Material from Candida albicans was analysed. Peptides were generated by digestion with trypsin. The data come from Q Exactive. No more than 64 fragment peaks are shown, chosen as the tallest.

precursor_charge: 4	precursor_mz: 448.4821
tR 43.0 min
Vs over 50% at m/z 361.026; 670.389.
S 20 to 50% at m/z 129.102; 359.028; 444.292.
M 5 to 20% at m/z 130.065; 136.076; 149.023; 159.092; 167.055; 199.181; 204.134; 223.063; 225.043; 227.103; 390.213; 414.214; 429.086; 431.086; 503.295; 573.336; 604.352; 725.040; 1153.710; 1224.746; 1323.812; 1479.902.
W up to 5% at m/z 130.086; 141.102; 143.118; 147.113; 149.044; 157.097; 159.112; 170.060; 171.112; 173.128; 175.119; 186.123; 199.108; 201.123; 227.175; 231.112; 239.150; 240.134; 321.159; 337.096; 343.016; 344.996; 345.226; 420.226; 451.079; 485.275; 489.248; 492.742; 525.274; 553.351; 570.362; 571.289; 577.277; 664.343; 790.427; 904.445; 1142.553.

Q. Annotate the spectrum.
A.
| m/z | ion |
|---|---|
| 129.10 | y(1)-H2O |
| 130.09 | y(1)-NH3 |
| 147.11 | y(1) |
| 159.09 | immonium W |
| 186.12 | y(2)-H2O |
| 204.13 | y(2) |
| 239.15 | b(2)-H2O |
| 240.13 | b(2)-NH3 |
| 390.21 | y(3) |
| 492.74 | b(9)-NH3++ |
| 503.30 | y(4) |
| 525.27 | b(5)-NH3 |
| 604.35 | y(5) |
| 670.39 | b(6) |
| 790.43 | y(6) |

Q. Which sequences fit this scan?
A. QKGLDKDSEWTIWGK
Chance of being right: 99%

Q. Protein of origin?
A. Sedoheptulose-bisphosphatase (CAALFM_C207420WA, A0A1D8PHW0), residues 122 to 136.

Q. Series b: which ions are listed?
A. b6.

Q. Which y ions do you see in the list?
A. y1, y2, y3, y4, y5 and y6.

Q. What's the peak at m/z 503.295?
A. Peak m/z 503.295 -> y(4): the last 4 residues (IWGK), charge 1+.